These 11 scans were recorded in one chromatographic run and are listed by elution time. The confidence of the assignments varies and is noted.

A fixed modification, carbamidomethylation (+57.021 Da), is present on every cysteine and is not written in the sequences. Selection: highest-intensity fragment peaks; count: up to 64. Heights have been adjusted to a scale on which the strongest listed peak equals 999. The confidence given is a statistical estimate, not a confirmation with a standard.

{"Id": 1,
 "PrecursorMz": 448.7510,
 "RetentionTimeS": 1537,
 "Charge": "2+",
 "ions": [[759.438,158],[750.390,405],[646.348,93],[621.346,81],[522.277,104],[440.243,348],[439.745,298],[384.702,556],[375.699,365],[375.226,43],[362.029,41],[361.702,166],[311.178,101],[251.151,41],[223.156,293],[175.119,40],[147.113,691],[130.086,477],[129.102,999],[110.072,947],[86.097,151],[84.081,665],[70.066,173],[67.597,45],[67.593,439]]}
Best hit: HIRDVEK - 99%
Matched peaks: y(1)-H2O 129.102 | immonium H 110.072 | y(1) 147.113 | immonium K-NH3 84.081 | y(1)-NH3 130.086 | b(6) 750.390 | b(6)^2 375.699 | precursor-NH3^2 440.243 | precursor-H2O^2 439.745 | a(2) 223.156 | y(6) 759.438 | immonium L/I 86.097 | b(4) 522.277 | b(5)^2 311.178 | y(5) 646.348 | b(5) 621.346 | y(3) 375.226 | b(2) 251.151

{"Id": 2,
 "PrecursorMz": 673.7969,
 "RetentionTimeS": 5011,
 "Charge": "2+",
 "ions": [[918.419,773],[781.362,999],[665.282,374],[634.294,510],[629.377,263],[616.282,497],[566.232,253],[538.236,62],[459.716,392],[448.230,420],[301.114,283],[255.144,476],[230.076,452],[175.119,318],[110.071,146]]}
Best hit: DGGAQHFADCIR - 50% / DGGAQHFADCLR - 50%
These differ only by I and L, which have the same mass.
Matched peaks (best match): y(6) 781.362 | y(7) 918.419 | y(5) 634.294 | y(11)^2 616.282 | b(3) 230.076 | y(3) 448.230 | y(7)^2 459.716 | precursor-NH3^2 665.282 | y(1) 175.119 | b(4) 301.114 | b(6) 566.232 | immonium H 110.071 | a(6) 538.236

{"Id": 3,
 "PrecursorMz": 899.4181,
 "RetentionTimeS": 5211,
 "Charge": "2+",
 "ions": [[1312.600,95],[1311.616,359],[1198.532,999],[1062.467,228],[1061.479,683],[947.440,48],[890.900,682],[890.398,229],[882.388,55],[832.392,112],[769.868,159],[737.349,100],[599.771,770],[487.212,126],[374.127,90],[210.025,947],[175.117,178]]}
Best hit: GSDNLLHNDNNMAQVR - 90%
Matched peaks: y(10) 1198.532 | y(10)^2 599.771 | y(9) 1061.479 | precursor-NH3^2 890.900 | y(11) 1311.616 | precursor-H2O^2 890.398 | b(10)-H2O 1062.467 | y(1) 175.117 | y(13)^2 769.868 | b(5) 487.212 | y(7) 832.392 | b(7) 737.349 | b(4) 374.127 | y(8) 947.440

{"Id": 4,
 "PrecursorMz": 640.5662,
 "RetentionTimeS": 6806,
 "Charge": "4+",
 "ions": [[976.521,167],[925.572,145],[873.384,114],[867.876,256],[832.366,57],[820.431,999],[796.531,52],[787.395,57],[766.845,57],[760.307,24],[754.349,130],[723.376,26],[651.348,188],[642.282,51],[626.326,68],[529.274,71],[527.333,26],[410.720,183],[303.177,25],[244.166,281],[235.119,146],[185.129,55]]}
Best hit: GQNDKGCLIYNEPHIPPPPEQR - 90%
Matched peaks: y(7) 820.431 | y(7)^2 410.720 | int PH 235.119 | b(8) 873.384 | y(4) 529.274 | y(5) 626.326 | y(13)^2 787.395 | y(6) 723.376 | y(2) 303.177 | b(7) 760.307

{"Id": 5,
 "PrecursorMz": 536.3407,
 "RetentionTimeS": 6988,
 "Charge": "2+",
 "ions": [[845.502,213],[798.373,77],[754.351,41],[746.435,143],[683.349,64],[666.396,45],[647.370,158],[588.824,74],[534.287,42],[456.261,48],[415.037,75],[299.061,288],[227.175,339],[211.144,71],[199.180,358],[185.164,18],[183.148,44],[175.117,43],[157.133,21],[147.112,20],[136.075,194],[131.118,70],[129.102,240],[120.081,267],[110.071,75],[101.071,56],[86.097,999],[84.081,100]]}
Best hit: ILVVLTNTAK - 90% / LLVVLTNTAK - 5%
These differ only by I and L, which have the same mass.
Matched peaks (best match): immonium L/I 86.097 | a(2) 199.180 | b(2) 227.175 | y(1)-H2O 129.102 | y(8) 845.502 | y(6) 647.370 | y(7) 746.435 | immonium K-NH3 84.081 | y(5) 534.287 | y(1) 147.112

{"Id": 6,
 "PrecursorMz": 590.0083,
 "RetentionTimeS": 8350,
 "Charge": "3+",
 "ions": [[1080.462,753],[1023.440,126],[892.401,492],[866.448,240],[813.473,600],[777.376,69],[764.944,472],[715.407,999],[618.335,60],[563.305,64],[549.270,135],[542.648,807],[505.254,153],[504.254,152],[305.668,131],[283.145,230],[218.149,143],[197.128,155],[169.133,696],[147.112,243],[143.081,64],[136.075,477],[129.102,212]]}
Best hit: AAPVQERIPAAYVALAK - 90%
Matched peaks: y(13)^2 715.407 | y(15)^3 542.648 | int PV-CO 169.133 | y(15)^2 813.473 | immonium Y 136.075 | y(14)^2 764.944 | y(1) 147.112 | y(1)-H2O 129.102 | int PV 197.128 | y(2) 218.149 | b(2) 143.081
Likely interfering peptide: VGMDDLAAEMK/2 at m/z 590.27, with y(5) 549.270 | y(7) 777.376 | y(8) 892.401 | y(9) 1023.440 | y(10) 1080.462

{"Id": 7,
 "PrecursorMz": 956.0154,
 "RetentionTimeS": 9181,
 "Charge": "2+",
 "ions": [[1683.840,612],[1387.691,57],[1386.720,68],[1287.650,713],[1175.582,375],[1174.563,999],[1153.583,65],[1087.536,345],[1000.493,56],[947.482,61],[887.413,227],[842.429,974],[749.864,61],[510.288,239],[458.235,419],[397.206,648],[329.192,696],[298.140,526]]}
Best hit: KVPAEVLSSLNSIDEPGR - 99%
Matched peaks: y(11) 1174.563 | y(16)^2 842.429 | y(12) 1287.650 | y(3) 329.192 | int VPAE 397.206 | y(16) 1683.840 | int PAE 298.140 | y(4) 458.235 | y(10) 1087.536 | int PAEVL 510.288 | y(8) 887.413 | y(13) 1386.720 | y(14)-NH3^2 749.864 | y(9) 1000.493

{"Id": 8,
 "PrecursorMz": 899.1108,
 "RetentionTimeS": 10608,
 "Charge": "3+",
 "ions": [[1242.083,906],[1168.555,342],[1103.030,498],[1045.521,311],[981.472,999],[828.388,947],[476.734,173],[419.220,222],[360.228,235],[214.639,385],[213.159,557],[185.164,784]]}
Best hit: VIFMDKGEIVEQAAPDDFFDRPR - 90%
Matched peaks: y(17)^2 981.472 | y(21)^3 828.388 | y(21)^2 1242.083 | a(2) 185.164 | b(2) 213.159 | y(19)^2 1103.030 | y(3)^2 214.639 | y(20)^2 1168.555 | y(18)^2 1045.521 | b(3) 360.228 | y(6)^2 419.220 | y(7)^2 476.734

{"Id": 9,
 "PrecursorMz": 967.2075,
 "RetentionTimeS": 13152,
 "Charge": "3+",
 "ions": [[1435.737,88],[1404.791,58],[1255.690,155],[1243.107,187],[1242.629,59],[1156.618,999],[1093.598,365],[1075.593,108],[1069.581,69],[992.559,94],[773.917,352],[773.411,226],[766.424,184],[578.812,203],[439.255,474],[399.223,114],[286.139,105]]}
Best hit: VHTIGGVVSAATPLLDIVPAQSDLVVEAK - 60%
Matched peaks: y(11) 1156.618 | int PLLD 439.255 | b(12) 1093.598 | y(11)^2 578.812 | b(16)^2 766.424 | y(12) 1255.690 | int VVEA 399.223 | b(12)-H2O 1075.593 | b(11) 992.559

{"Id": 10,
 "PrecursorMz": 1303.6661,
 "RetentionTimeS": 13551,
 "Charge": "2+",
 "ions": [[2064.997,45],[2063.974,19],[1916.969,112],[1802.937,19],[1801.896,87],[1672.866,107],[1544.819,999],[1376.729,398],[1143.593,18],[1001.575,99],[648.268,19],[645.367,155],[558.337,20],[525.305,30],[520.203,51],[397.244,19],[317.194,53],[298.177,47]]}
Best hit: TITVGAFDEQPAPFMGSVISLQAAR - 90%
Matched peaks: y(15) 1544.819 | y(13) 1376.729 | y(6) 645.367 | y(18) 1916.969 | y(16) 1672.866 | y(10) 1001.575 | y(17) 1801.896 | y(3) 317.194 | int FDEQ 520.203 | b(3)-H2O 298.177 | b(6)-H2O 525.305 | y(5) 558.337 | b(4)-H2O 397.244

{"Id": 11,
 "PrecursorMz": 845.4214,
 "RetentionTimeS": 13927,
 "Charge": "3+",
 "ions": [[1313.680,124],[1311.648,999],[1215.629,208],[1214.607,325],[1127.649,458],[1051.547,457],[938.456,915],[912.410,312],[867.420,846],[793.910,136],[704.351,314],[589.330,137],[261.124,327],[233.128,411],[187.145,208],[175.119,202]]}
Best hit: YAQALSDYPLTPYLAYDELTAR - 90%
Matched peaks: y(11) 1311.648 | y(8) 938.456 | y(7) 867.420 | y(9) 1051.547 | int YP-CO 233.128 | int YP 261.124 | y(10) 1214.607 | y(6) 704.351 | b(8) 912.410 | y(1) 175.119 | y(5) 589.330

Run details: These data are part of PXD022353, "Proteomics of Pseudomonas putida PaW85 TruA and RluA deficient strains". Sample species: Pseudomonas putida KT2440. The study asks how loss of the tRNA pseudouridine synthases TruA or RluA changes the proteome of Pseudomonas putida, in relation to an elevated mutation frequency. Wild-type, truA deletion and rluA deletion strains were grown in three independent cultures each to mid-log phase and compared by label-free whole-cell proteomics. Sample details: strain: PaW85 (KT2440 isogenic); material: whole cells; genotype: truA deletion; medium: M9 glucose + casamino acids; time: mid-log phase. Cleavage enzyme: trypsin. Spectra from LTQ Orbitrap XL.